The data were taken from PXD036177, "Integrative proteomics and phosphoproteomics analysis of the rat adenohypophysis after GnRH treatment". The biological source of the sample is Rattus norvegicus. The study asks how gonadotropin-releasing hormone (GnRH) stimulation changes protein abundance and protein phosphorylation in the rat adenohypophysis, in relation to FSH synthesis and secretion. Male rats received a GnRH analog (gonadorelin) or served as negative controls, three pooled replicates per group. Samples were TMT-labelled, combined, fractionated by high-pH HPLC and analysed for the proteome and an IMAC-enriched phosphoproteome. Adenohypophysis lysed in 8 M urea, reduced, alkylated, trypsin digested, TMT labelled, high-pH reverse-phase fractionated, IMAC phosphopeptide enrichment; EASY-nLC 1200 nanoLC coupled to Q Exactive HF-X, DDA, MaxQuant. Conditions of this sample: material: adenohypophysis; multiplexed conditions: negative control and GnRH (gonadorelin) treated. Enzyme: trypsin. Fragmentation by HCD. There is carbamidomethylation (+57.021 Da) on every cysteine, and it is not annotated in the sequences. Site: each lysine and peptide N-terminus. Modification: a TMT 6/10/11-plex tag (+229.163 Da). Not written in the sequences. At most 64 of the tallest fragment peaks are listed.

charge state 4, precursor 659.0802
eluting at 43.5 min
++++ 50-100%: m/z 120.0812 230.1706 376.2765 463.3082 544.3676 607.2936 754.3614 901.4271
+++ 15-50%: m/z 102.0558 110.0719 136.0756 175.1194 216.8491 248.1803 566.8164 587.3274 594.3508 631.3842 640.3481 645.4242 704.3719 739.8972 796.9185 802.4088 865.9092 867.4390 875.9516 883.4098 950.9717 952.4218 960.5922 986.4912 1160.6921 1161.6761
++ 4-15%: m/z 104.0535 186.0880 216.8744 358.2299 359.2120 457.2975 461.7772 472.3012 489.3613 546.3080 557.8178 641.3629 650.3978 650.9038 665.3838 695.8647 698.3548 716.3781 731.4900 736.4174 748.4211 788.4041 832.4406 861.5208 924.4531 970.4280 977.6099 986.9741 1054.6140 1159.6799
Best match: DFDFESANAQFNKEEIDR [confident, 99%]
PTMs: only the fixed ones; Formula: C110[13C]8H175N27[15N]2O39; Intensity explained: 46%; Backbone bonds with an ion: 10 of 17; Measured neutral mass: 2632.292 Da
Peak labels: 607.2936 -> b3; 230.1706 -> tag ion; 120.0812 -> imm F; 754.3614 -> b4; 796.9185 -> y11^2+; 640.3481 -> y8^2+; 175.1194 -> y1; 704.3719 -> y9^2+; 739.8972 -> y10^2+; 102.0558 -> imm E; 883.4098 -> b5; 875.9516 -> y13^2+; 867.4390 -> y13-NH3^2+; 566.8164 -> y7^2+; 952.4218 -> b6-H2O; 832.4406 -> y12^2+; 970.4280 -> b6; 695.8647 -> y9-NH3^2+; 748.4211 -> int(FNKE); 788.4041 -> y11-NH3^2+